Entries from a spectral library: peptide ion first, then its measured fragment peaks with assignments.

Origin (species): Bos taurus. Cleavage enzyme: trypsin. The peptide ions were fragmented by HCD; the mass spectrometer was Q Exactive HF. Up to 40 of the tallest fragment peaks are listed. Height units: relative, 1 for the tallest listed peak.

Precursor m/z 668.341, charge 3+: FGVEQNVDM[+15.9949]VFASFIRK
147.113 0.16 y1
173.129 0.48
177.103 0.18 a2
201.124 0.36
205.097 0.67 b2
233.164 0.33
240.099 0.16
258.146 0.18
263.070 0.19 DM[+15.9949] internal
303.996 0.29
304.166 0.30 b3
359.030 0.19
360.027 0.20
373.185 0.17
433.211 0.18 b4
434.757 0.18 y7(2+)
615.323 0.22 y10(2+)
650.405 0.45 y5
651.399 0.22
664.854 0.16 y11(2+)
689.867 0.18
721.437 0.88 y6
721.880 0.28 y12(2+)
722.414 0.23
745.396 0.22
765.407 0.17
777.394 0.42 y13-17(2+)
785.906 0.27 y13(2+)
818.426 0.25 y14-64(2+)
841.422 0.20 y14-18(2+)
841.924 0.25 y14-17(2+)
850.427 0.52 y14(2+)
868.507 1.00 y7
870.921 0.16
878.436 0.16
889.430 0.25
899.954 0.16 y15(2+)
928.472 0.36 y16(2+)
967.573 0.23 y8
970.498 0.19
Confidence: 0.99

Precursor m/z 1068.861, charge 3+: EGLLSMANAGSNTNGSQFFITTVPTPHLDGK
187.071 0.07 b2
204.134 0.04 y2
300.155 0.20 b3
385.244 0.04
395.228 0.04 b4-18
464.249 0.06
482.263 0.08 y9(2+)
500.205 0.05
613.298 0.06 b6-18
661.330 0.05 PTPHLD internal
666.356 0.26 y6
684.339 0.05 b7-18
702.354 0.05 b7
799.359 0.05 b8-17
846.449 0.12 y8-18
864.456 1.00 y8
869.418 0.08 b9-18
887.430 0.07 b9
890.401 0.12
963.523 0.16 y9
964.546 0.07
1011.501 0.06
1023.434 0.06
1064.573 0.13 y10
1159.583 0.08 y22(2+)
1160.561 0.06
1165.619 0.35 y11
1185.578 0.05
1195.082 0.06 y23(2+)
1252.117 0.05 y24(2+)
1252.613 0.09 y24(2+) iso1
1278.698 0.14 y12
1287.636 0.08 y25(2+)
1353.655 0.06
1354.177 0.05
1396.686 0.09
1397.170 0.09
1397.654 0.08
1425.775 0.09 y13
1572.841 0.05 y14
Confidence: 0.99